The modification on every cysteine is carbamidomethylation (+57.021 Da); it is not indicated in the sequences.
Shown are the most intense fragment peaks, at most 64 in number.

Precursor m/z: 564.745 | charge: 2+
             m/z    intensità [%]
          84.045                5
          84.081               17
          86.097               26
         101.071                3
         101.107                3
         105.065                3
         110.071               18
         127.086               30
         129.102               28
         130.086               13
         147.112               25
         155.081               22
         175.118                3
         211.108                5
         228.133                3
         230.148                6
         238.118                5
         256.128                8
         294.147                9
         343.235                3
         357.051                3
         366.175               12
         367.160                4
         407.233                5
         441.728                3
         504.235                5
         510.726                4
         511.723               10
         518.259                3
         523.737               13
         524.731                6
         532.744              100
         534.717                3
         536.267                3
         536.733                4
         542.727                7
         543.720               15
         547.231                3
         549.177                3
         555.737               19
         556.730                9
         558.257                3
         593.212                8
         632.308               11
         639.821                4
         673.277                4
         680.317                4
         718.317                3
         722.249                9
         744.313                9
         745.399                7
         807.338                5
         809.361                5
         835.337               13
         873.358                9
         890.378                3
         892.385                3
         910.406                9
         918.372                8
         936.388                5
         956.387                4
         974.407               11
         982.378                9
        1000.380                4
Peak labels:
* 84.045 = Imm-E-18
* 84.081 = Imm-K-17
* 86.097 = Imm-L/I
* 101.107 = Imm-K
* 127.086 = a2
* 129.102 = y1-18
* 130.086 = y1-17
* 147.112 = y1
* 155.081 = b2
* 228.133 = a3
* 230.148 = y2-64
* 238.118 = b3-18
* 256.128 = b3
* 294.147 = y2
* 343.235 = y3-64
* 367.160 = b4-18
* 407.233 = y3
* 518.259 = y4-18
* 532.744 = precursor-64^2
* 536.267 = y4
* 555.737 = precursor-18^2
* 593.212 = b6
* 673.277 = y5
* 680.317 = y6-64
* 722.249 = b7
* 744.313 = y6
* 809.361 = y7-64
* 835.337 = b8
* 873.358 = y7
* 910.406 = y8-64
* 918.372 = b9-64
* 956.387 = y8-18
* 974.407 = y8
* 982.378 = b9
First choice: GPTEADELM(+15.99)K + a sodium ion in place of a proton (+21.982 Da) (site open) (prob. 90%)
Observed mass: 1127.475 Da

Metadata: The sample analysed here came from Homo sapiens. Experimental condition: strain: HEK293T; material: immunoprecipitated Flag-tagged G6PD (gel band); extract: anti-Flag immunoprecipitation, in-gel tryptic digest. Digestion enzyme: trypsin. Spectra were acquired by HCD fragmentation; the instrument was Q Exactive.